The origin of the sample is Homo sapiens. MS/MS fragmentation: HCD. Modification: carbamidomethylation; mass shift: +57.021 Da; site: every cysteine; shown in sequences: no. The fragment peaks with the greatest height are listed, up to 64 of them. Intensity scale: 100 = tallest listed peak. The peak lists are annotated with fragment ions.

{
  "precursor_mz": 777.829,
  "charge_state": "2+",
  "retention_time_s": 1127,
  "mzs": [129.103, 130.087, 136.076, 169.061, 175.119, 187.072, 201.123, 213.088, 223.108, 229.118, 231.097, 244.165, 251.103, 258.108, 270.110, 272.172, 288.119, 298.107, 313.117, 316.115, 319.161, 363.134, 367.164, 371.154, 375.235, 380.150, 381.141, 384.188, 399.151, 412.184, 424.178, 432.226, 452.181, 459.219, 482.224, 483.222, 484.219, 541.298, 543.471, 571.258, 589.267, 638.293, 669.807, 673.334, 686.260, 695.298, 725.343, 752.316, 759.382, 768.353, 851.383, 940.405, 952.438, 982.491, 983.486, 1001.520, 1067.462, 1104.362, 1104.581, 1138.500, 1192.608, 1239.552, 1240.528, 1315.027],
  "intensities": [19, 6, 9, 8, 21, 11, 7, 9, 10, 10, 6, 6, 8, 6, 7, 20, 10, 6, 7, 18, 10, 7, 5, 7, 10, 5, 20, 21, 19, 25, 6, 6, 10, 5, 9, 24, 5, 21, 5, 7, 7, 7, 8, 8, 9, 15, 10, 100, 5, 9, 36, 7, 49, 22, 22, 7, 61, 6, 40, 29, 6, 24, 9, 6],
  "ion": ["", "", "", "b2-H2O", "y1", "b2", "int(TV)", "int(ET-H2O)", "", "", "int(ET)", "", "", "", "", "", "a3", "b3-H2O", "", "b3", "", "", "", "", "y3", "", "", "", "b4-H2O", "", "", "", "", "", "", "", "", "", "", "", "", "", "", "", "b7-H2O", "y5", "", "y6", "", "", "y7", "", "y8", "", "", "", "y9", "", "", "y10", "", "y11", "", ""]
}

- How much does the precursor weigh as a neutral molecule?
  Multiplying (m/z − 1.00728) by 2 gives a neutral mass of 1553.643 Da.

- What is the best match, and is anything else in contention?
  {"EGETADTVGCCSLR": 0.99}

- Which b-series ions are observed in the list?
  b2 and b3.

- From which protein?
  DNA topoisomerase 1 (TOP1, P11387), residues 495 to 508.

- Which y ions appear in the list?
  y1, y3, y5, y6, y7, y8, y9, y10 and y11.